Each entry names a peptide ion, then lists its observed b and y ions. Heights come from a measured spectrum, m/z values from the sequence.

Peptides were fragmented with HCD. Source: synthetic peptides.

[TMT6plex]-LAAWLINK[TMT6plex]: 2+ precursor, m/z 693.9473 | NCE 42
[
peak 343.254 80 [b1]
peak 376.276 50 [y1]
peak 414.291 85 [b2]
peak 485.328 100 [b3]
peak 490.319 65 [y2]
peak 603.403 47 [y3]
peak 671.408 64 [b4]
peak 716.487 33 [y4]
peak 784.492 44 [b5]
peak 897.576 13 [b6]
peak 902.566 13 [y5]
peak 973.603 11 [y6]
peak 1011.619 6 [b7]
peak 1044.640 10 [y7]
]

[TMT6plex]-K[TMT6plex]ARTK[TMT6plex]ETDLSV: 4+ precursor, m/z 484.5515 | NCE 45
[
peak 118.086 24 [y1]
peak 205.118 20 [y2]
peak 272.194 1 [b3^3]
peak 294.218 2 [b1^2]
peak 329.736 2 [b2^2]
peak 407.787 2 [b3^2]
peak 458.311 2 [b4^2]
peak 467.976 6 [b6^3]
peak 501.659 7 [b7^3]
peak 540.001 100 [b8^3]
peak 577.696 3 [b9^3]
peak 809.498 3 [b8^2]
]

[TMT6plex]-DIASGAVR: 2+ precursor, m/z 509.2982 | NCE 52
[
peak 175.119 100 [y1]
peak 274.187 7 [y2]
peak 345.197 89 [b1]
peak 402.246 7 [y4]
peak 458.281 47 [b2]
peak 489.278 6 [y5]
peak 529.318 28 [b3]
peak 560.315 8 [y6]
peak 616.350 26 [b4]
peak 673.372 63 [b5]
peak 744.409 7 [b6]
]

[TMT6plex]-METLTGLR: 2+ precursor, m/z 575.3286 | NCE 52
[
peak 175.119 100 [y1]
peak 288.203 6 [y2]
peak 345.224 13 [y3]
peak 361.211 37 [b1]
peak 446.272 8 [y4]
peak 490.253 85 [b2]
peak 559.356 5 [y5]
peak 591.301 71 [b3]
peak 660.404 7 [y6]
peak 704.385 14 [b4]
peak 789.446 3 [y7]
peak 805.433 5 [b5]
peak 862.454 3 [b6]
]

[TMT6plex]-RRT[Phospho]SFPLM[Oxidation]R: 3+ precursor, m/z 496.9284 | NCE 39
[
peak 175.119 100 [y1]
peak 193.639 3 [b1^2]
peak 266.649 4 [y4^2]
peak 271.690 62 [b2^2]
peak 362.197 4 [b3^2]
peak 386.271 17 [b1]
peak 405.713 10 [b4^2]
peak 479.247 63 [b5^2]
peak 527.773 17 [b6^2]
peak 532.291 17 [y4]
peak 584.315 18 [b7^2]
peak 766.392 5 [y6]
]

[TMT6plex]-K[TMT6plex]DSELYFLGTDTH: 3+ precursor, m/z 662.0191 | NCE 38
[
peak 156.077 100 [y1]
peak 257.124 30 [y2]
peak 294.218 1 [b1^2]
peak 351.731 30 [b2^2]
peak 372.151 5 [y3]
peak 395.247 5 [b3^2]
peak 459.768 51 [b4^2]
peak 473.199 3 [y4]
peak 516.310 62 [b5^2]
peak 530.221 6 [y5]
peak 587.428 2 [b1]
peak 597.842 92 [b6^2]
peak 643.305 3 [y6]
peak 671.376 46 [b7^2]
peak 702.455 4 [b2]
peak 727.918 9 [b8^2]
peak 756.429 6 [b9^2]
peak 790.373 2 [y7]
peak 864.466 3 [b11^2]
peak 918.530 8 [b4]
peak 1031.614 7 [b5]
peak 1194.677 7 [b6]
peak 1341.745 2 [b7]
]

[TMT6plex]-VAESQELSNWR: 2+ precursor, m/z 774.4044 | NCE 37
[
peak 175.119 73 [y1]
peak 329.239 100 [b1]
peak 361.198 22 [y2]
peak 400.276 43 [b2]
peak 475.241 9 [y3]
peak 529.318 47 [b3]
peak 562.273 13 [y4]
peak 616.350 17 [b4]
peak 675.357 30 [y5]
peak 744.409 23 [b5]
peak 804.400 7 [y6]
peak 873.452 43 [b6]
peak 932.458 6 [y7]
peak 986.536 14 [b7]
peak 1019.490 27 [y8]
peak 1073.568 8 [b8]
peak 1148.533 12 [y9]
peak 1187.611 9 [b9]
peak 1219.570 35 [y10]
peak 1373.690 8 [b10]
]

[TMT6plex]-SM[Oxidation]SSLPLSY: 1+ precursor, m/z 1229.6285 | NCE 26
[
peak 317.202 2 [b1]
peak 464.238 4 [b2]
peak 479.250 6 [y4]
peak 551.270 5 [b3]
peak 592.334 2 [y5]
peak 638.302 20 [b4]
peak 751.386 100 [b5]
peak 848.439 3 [b6]
peak 961.523 23 [b7]
peak 1048.555 20 [b8]
]

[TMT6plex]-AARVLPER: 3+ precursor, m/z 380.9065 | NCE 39
[
peak 175.119 100 [y1]
peak 264.676 34 [b3^2]
peak 301.207 14 [b1]
peak 304.162 5 [y2]
peak 314.211 8 [b4^2]
peak 370.753 28 [b5^2]
peak 372.244 13 [b2]
peak 401.214 56 [y3]
peak 419.279 3 [b6^2]
peak 420.756 3 [y7^2]
peak 483.800 14 [b7^2]
peak 514.298 18 [y4]
peak 613.367 14 [y5]
]

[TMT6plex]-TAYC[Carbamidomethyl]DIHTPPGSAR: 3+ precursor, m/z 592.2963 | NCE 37
[
peak 175.119 8 [y1]
peak 244.135 3 [y5^2]
peak 246.156 2 [y2]
peak 292.661 9 [y6^2]
peak 331.218 4 [b1]
peak 390.210 4 [y4]
peak 402.255 12 [b2]
peak 411.714 2 [y8^2]
peak 487.262 18 [y5]
peak 545.763 12 [b7^2]
peak 565.318 12 [b3]
peak 584.315 93 [y6]
peak 596.287 7 [b8^2]
peak 685.363 30 [y7]
peak 725.349 5 [b4]
peak 800.885 1 [b13^2]
peak 822.422 9 [y8]
peak 840.376 100 [b5]
peak 953.460 37 [b6]
peak 1090.519 1 [b7]
]

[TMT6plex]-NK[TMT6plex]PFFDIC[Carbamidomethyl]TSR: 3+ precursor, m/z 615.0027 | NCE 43
[
peak 175.119 34 [y1]
peak 262.151 6 [y2]
peak 344.213 39 [b1]
peak 351.239 21 [b2^2]
peak 363.199 5 [y3]
peak 399.766 4 [b3^2]
peak 473.300 19 [b4^2]
peak 523.229 7 [y4]
peak 546.834 8 [b5^2]
peak 604.347 100 [b6^2]
peak 636.313 54 [y5]
peak 660.889 6 [b7^2]
peak 701.471 3 [b2]
peak 740.905 3 [b8^2]
peak 750.398 5 [y10^2]
peak 751.340 7 [y6]
peak 834.945 4 [b10^2]
peak 898.409 5 [y7]
peak 1045.477 5 [y8]
peak 1142.530 21 [y9]
]

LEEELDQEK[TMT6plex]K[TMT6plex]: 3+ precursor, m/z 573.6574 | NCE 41
[
peak 243.134 80 [b2]
peak 367.270 38 [y2^2]
peak 372.177 16 [b3]
peak 376.276 49 [y1]
peak 431.792 35 [y3^2]
peak 495.821 100 [y4^2]
peak 501.219 4 [b4]
peak 553.335 81 [y5^2]
peak 609.877 59 [y6^2]
peak 674.398 30 [y7^2]
peak 733.534 6 [y2]
peak 738.919 40 [y8^2]
peak 803.440 14 [y9^2]
peak 1105.662 5 [y5]
]